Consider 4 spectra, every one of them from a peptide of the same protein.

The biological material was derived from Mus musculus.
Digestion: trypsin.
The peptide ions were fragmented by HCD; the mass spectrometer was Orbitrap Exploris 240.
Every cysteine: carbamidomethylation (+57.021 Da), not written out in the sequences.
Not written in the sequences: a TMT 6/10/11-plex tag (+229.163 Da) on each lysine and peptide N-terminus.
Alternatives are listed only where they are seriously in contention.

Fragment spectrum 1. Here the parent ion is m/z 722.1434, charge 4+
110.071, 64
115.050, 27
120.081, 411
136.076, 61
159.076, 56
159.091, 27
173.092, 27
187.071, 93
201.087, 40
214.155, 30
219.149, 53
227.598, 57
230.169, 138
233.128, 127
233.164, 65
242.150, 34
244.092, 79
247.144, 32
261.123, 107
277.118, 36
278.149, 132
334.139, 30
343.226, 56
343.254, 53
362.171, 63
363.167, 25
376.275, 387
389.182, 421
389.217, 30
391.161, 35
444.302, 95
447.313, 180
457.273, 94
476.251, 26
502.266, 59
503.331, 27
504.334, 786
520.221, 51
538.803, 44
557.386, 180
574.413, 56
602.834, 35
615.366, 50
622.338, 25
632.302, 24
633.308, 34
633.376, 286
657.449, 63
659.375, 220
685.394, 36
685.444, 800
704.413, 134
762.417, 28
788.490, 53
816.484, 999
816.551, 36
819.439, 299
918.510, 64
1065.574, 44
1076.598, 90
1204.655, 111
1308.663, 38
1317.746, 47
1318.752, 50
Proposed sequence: LTLQMPYQLFIGGEFVDAEGAK (confidence 99%)
Peak assignments: {"internal GG": 115.050, "F immonium": 120.081, "Y immonium": 136.076, "internal GE-28": 159.076, "internal AE-28": 173.092, "internal GE": 187.071, "internal AE": 201.087, "internal LQ-28": 214.155, "internal FV-28": 219.149, "tag ion": 230.169, "internal PY-28": 233.128, "internal LQ": 242.150, "internal GGE": 244.092, "internal FV": 247.144, "internal PY": 261.123, "internal EF": 277.118, "internal GEF": 334.139, "b1": 343.254, "internal FVD": 362.171, "y1": 376.275, "internal PYQ": 389.182, "internal QLF": 389.217, "internal GGEF": 391.161, "b2": 444.302, "y2": 447.313, "internal PYQL": 502.266, "y3": 504.334, "internal QMPY": 520.221, "b3": 557.386, "y4-18": 615.366, "y4": 633.376, "a4": 657.449, "b4": 685.444, "y5": 704.413, "internal PYQLFI": 762.417, "a5": 788.490, "b5": 816.484, "y6": 819.439, "y7": 918.510, "y8": 1065.574, "b7": 1076.598, "b8": 1204.655, "y11": 1308.663, "b9": 1317.746, "b9 13C": 1318.752}

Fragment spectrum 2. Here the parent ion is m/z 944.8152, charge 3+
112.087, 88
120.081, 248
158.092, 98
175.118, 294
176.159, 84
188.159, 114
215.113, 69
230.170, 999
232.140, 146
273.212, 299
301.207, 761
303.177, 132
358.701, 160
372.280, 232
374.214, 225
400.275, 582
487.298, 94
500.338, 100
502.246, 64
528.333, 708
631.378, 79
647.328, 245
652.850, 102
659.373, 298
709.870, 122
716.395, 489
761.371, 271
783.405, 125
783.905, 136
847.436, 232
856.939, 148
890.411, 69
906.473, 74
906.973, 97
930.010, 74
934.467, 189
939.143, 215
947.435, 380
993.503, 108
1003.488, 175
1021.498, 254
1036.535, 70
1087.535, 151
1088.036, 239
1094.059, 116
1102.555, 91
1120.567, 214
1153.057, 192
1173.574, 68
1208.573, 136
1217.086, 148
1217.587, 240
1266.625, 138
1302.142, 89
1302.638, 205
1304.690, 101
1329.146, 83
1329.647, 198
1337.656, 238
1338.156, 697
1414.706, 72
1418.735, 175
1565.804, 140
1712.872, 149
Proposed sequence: AVQMGMSSVFFNKGENCIAAGR (confidence 99%)
Peak assignments: {"R-17 immonium": 112.087, "F immonium": 120.081, "y1-17": 158.092, "y1": 175.118, "y2-17": 215.113, "tag ion": 230.170, "y2": 232.140, "a1": 273.212, "b1": 301.207, "y3": 303.177, "a2": 372.280, "y4": 374.214, "b2": 400.275, "y5": 487.298, "a3": 500.338, "b3": 528.333, "a4": 631.378, "y6": 647.328, "y10(2+)": 652.850, "b4": 659.373, "y11(2+)": 709.870, "b5": 716.395, "y7": 761.371, "y12(2+)": 783.405, "y12(2+) 13C": 783.905, "b6": 847.436, "y13(2+)": 856.939, "y8": 890.411, "y14(2+)": 906.473, "y14(2+) 13C": 906.973, "b7": 934.467, "precursor-17(3+)": 939.143, "y9": 947.435, "y16(2+)": 993.503, "b8-18": 1003.488, "b8": 1021.498, "b15(2+)": 1036.535, "y18(2+)": 1087.535, "y18(2+) 13C": 1088.036, "b9-18": 1102.555, "b9": 1120.567, "y19(2+)": 1153.057, "b17(2+)": 1173.574, "y20-17(2+)": 1208.573, "y20(2+)": 1217.086, "y20(2+) 13C": 1217.587, "y21(2+)": 1266.625, "y10": 1304.690, "b11": 1414.706, "y11": 1418.735, "y12": 1565.804, "y13": 1712.872}

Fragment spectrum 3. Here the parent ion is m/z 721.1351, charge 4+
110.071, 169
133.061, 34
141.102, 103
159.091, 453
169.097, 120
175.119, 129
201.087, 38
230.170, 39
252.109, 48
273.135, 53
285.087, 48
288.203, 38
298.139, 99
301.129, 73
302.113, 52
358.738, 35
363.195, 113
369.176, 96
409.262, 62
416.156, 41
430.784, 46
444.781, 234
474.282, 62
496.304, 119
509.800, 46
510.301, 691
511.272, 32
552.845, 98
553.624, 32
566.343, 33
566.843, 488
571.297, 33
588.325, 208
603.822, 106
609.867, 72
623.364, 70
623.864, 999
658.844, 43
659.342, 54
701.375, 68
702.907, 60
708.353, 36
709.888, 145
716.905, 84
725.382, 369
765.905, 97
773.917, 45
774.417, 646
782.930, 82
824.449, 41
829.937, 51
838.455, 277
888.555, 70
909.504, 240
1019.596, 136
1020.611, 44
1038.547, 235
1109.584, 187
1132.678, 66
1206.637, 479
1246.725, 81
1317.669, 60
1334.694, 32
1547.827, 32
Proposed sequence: KETAMINWDQPAEAIHNWIR (confidence 99%)
Peak assignments: {"H immonium": 110.071, "internal PA-28": 141.102, "W immonium": 159.091, "internal PA": 169.097, "y1": 175.119, "internal AE": 201.087, "tag ion": 230.170, "internal HN": 252.109, "internal NW-28": 273.135, "y2": 288.203, "internal PAE": 298.139, "internal NW": 301.129, "internal WD": 302.113, "b2(2+)": 358.738, "y5(2+)": 363.195, "internal PAEA": 369.176, "b3(2+)": 409.262, "internal NWD": 416.156, "b4(2+)": 444.781, "y3": 474.282, "b5(2+)": 510.301, "b6(2+)": 566.843, "y4-17": 571.297, "y4": 588.325, "y10(2+)": 603.822, "b7(2+)": 623.864, "y11-18(2+)": 658.844, "y11-17(2+)": 659.342, "y5-17": 708.353, "b8(2+)": 716.905, "y5": 725.382, "b9-17(2+)": 765.905, "b9(2+)": 774.417, "b10-17(2+)": 829.937, "b4": 888.555, "y7": 909.504, "b5": 1019.596, "y8": 1038.547, "y9": 1109.584, "b6": 1132.678, "y10": 1206.637, "b7": 1246.725, "y11-17": 1317.669, "y11": 1334.694, "b9": 1547.827}

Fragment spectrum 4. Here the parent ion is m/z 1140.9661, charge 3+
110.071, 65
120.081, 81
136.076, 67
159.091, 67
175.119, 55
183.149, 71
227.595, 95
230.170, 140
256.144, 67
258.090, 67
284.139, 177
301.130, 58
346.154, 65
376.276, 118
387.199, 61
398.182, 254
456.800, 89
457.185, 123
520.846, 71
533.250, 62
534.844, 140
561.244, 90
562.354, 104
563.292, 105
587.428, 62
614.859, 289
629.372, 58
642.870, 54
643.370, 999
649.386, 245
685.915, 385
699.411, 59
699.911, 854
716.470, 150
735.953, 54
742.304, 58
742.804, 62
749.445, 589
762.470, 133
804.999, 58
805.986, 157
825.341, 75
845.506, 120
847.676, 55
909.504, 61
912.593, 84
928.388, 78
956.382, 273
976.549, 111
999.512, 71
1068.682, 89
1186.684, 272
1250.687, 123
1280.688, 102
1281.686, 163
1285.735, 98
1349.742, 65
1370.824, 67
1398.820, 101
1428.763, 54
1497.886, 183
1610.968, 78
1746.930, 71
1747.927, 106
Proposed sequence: KEPVGVCGIVIPWNYPLMM(ox)LSWK (confidence 95%)
Peak assignments: {"Y immonium": 136.076, "W immonium": 159.091, "tag ion": 230.170, "internal PW-28": 256.144, "internal PW": 284.139, "internal WN": 301.130, "y1": 376.276, "internal PWN": 398.182, "b4(2+)": 456.800, "b6(2+)": 534.844, "internal PWNY": 561.244, "y2": 562.354, "b1": 587.428, "b7(2+)": 614.859, "b8(2+)": 643.370, "y3": 649.386, "b9(2+)": 699.911, "b2": 716.470, "b10(2+)": 749.445, "y4": 762.470, "b11(2+)": 805.986, "b12-18(2+)": 845.506, "y5": 909.504, "b4": 912.593, "y6-64": 976.549, "b6": 1068.682, "y8-64": 1186.684, "y8": 1250.687, "b8": 1285.735, "y9-64": 1349.742, "a9": 1370.824, "b9": 1398.820, "b10": 1497.886, "b11": 1610.968, "y12-64": 1746.930, "y12-64 13C": 1747.927}

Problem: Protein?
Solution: Cytosolic 10-formyltetrahydrofolate dehydrogenase (Aldh1l1, Q8R0Y6).

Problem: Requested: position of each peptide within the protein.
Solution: KETAMINWDQPAEAIHNWIR (206-225), LTLQMPYQLFIGGEFVDAEGAK (416-437), KEPVGVCGIVIPWNYPLMMLSWK (561-583), AVQMGMSSVFFNKGENCIAAGR (691-712).

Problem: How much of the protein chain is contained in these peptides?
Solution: Of 902 residues, they cover 87 (10%).